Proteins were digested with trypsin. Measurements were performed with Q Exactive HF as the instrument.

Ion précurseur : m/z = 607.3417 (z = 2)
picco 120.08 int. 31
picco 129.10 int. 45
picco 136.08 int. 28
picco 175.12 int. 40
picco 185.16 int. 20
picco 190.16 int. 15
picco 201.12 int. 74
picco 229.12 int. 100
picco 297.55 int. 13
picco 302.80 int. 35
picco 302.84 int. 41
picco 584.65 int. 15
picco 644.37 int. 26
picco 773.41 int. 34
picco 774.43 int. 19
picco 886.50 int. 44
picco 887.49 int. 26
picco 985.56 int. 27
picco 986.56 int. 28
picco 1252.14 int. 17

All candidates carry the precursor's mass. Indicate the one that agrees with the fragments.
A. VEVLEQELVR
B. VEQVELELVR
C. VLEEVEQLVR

Choose A, VEVLEQELVR.

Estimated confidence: 99%
Peak identities: {"175.12": "y1", "644.37": "y5", "773.41": "y6", "886.50": "y7", "985.56": "y8", "229.12": "b2", "201.12": "a2", "986.56": "y8 13C"}